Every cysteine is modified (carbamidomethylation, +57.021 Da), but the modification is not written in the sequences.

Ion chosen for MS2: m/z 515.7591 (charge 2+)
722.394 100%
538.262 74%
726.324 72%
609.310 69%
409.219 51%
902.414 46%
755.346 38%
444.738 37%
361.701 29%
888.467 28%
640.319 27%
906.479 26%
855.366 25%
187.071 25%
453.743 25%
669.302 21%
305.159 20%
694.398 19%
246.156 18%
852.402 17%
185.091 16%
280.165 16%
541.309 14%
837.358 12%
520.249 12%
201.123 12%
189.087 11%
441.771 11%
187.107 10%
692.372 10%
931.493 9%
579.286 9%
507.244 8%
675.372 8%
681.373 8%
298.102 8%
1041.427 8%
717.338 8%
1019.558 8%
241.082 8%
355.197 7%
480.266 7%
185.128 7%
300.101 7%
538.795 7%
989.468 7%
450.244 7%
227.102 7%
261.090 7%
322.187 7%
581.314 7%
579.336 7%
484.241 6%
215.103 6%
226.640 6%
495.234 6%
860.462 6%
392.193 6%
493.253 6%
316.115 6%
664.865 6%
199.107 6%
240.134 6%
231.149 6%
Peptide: KFDFGNFR
Probability correct: 98%
Lower-ranked matches: none close
Chemical formula: C49H67N13O12
Monoisotopic mass: 1029.5032 Da
Backbone bonds with an ion: 5 of 7
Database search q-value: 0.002
Measured neutral mass: 1029.504 Da
Residues whose order the peaks leave open: G5-N6, F7-R8
Fragment annotation:
- 538.262: b4
- 902.414: y7
- 755.346: y6
- 640.319: y5
- 305.159: y2-NH3
- 520.249: b4-H2O
- 507.244: parent-NH3(2+)
- 322.187: y2
- 493.253: y4

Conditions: Sample organism: Thermochaetoides thermophila. Conditions of this sample: material: purified mitochondrial complex I. Proteins were digested with trypsin. Run on Orbitrap Fusion Lumos, fragmented with HCD.